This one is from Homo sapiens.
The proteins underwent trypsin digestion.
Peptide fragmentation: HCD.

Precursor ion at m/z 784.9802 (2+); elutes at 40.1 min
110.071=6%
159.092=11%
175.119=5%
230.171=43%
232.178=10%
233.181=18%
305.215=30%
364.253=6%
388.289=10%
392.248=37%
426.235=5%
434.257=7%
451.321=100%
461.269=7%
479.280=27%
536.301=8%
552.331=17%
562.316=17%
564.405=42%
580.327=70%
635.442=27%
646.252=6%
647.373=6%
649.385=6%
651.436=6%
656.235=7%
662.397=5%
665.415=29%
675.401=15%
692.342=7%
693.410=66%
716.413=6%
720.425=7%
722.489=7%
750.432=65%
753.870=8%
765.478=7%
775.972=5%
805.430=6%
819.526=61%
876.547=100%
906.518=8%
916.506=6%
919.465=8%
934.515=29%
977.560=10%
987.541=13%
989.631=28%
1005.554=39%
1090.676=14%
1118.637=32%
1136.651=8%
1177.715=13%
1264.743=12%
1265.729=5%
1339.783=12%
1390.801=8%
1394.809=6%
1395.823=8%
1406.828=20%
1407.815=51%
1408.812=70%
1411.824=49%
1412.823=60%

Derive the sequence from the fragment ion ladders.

The 2+ precursor at m/z 784.9802 corresponds to a neutral mass of 1567.946 Da.

The y-ion series, read from the C-terminus, with a start of 19.018 (water plus a proton):
y1 451.321: +432.303 = K(+304.21)
y2 564.405: +113.084 = L/I
y3 635.442: +71.037 = A
y5 819.526: +184.084 = tentatively P + S, order unknown
y6 876.547: +57.021 = G
y7 989.631: +113.084 = L/I
y8 1090.676: +101.045 = T
y9 1177.715: +87.039 = S
The whole peptide (MH+) lies 391.24 above the last y ion, matching S with the terminal +304.21

b fragments, read from the N-terminus, starting with one proton (1.007):
b1 392.248: +391.241 = S with the terminal +304.21
b2 479.280: +87.032 = S
b3 580.327: +101.047 = T
b4 693.410: +113.083 = L/I
b5 750.432: +57.022 = G
b7 934.515: +184.083 = tentatively P + S, order unknown
b8 1005.554: +71.039 = A
b9 1118.637: +113.083 = L/I
How far from the last b ion to MH+ minus water? 432.31 = K(+304.21)

These singly charged ions give only part of the sequence: (+304.21)-SSTLG<184.083>ALK(+304.21). Each L may be isoleucine.

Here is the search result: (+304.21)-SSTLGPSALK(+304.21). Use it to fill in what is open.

Gap 184.083 -> PS (184.085)
The peptide's calculated mass is 1567.943 Da.

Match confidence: 99%
Peak assignments: 876.55: y6, 451.32: y1, 580.33: b3, 693.41: b4, 750.43: b5, 819.53: y5, 564.41: y2, 1005.55: b8, 392.25: b1, 1118.64: b9, 305.22: cleaved tag, 665.42: a4, 934.52: b7, 989.63: y7, 635.44: y3, 479.28: b2, 552.33: a3, 562.32: b3-H2O, 675.40: b4-H2O, 1090.68: y8, 1177.72: y9, 987.54: b8-H2O, 977.56: a8, 906.52: a7, 461.27: b2-H2O, 916.51: b7-H2O, 364.25: a1, 775.97: precursor-H2O 2+